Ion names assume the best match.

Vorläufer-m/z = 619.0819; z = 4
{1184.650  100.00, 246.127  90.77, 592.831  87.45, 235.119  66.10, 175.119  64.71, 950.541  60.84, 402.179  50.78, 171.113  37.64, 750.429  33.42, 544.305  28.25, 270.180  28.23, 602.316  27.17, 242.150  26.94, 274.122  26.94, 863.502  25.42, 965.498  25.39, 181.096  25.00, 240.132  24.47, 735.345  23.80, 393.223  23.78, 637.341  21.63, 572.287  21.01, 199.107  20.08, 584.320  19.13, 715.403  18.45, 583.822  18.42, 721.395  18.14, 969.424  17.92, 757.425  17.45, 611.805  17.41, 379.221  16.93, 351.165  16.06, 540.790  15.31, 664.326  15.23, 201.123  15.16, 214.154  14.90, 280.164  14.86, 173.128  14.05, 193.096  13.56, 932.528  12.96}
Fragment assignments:
mz,ion
171.113,internal IG
173.128,internal TV-CO
175.119,y1
181.096,internal PT-H2O
199.107,internal PT
201.123,internal TV
214.154,internal LQ-CO
235.119,internal PH
242.150,internal LQ
246.127,a2
274.122,b2
402.179,b3
544.305,y9^2
572.287,b5
583.822,y10-H2O^2
584.320,y10-NH3^2
592.831,y10^2
637.341,y5
721.395,y13^2
735.345,b6
750.429,y6
863.502,y7
932.528,y8-H2O
950.541,y8
1184.650,y10
Sequence: C[+57.0215]LQIGYPTVASVPHSIINGYKR
Confidence: 99%
Formula: C111H177N31O31S
Calculated monoisotopic mass: 2472.2947 Da
Precursor mass error: +1.5 ppm
Bond coverage: 12 of 21
Precursor neutral mass: 2472.298 Da
Order not shown by the fragments: C1-L2, I4-G5, P7-V9, A10-V12, N18-K21

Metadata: Biological source: Homo sapiens. The sample: material: lung tissue; clinical group: lung squamous cell carcinoma tumor; method: label-free LC-MS/MS, Q Exactive, basic reversed-phase fractionation; fraction: bRPLC fraction 08. Fragmentation = HCD.